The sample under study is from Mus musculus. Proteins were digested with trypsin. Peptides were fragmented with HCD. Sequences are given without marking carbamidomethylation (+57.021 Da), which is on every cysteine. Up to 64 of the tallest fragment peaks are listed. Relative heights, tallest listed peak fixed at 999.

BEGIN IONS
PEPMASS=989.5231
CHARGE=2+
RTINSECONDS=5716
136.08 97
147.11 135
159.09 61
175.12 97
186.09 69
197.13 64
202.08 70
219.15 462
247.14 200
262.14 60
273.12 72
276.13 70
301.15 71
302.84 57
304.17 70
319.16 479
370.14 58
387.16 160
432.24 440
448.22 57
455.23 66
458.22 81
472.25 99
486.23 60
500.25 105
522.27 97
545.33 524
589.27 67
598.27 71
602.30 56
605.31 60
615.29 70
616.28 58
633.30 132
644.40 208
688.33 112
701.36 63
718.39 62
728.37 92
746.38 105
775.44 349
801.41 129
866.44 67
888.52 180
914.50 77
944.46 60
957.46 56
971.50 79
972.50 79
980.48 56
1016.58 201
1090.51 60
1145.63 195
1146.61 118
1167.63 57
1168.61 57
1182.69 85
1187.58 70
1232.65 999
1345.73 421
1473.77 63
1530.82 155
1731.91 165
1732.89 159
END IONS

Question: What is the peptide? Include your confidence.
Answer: FVGGSGQISEQIMVLLGDK
Est. probability: 99%
Other contenders: none

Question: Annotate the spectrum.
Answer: 147.11: y(1) | 262.14: y(2) | 319.16: y(3) | 432.24: y(4) | 545.33: y(5) | 644.40: y(6) | 775.44: y(7) | 888.52: y(8) | 1016.58: y(9) | 1232.65: y(11) | 1345.73: y(12) | 1530.82: y(14) | 866.44: y(17)^2 | 247.14: b(2) | 304.17: b(3) | 448.22: b(5) | 633.30: b(7) | 746.38: b(8) | 1090.51: b(11) | 301.15: y(3)-H2O | 615.29: b(7)-H2O | 728.37: b(8)-H2O | 219.15: a(2) | 605.31: a(7) | 718.39: a(8) | 186.09: internal GQ | 202.08: internal GGS | 273.12: internal SGQ | 458.22: internal QISE

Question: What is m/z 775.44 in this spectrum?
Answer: The peak at m/z 775.44 comes from y(7), that is, the last 7 residues (MVLLGDK), charge 1+.

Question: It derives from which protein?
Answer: Amine oxidase [flavin-containing] A (Maoa, Q64133), residues 219 to 237.

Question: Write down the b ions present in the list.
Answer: b2, b3, b5, b7, b8 and b11.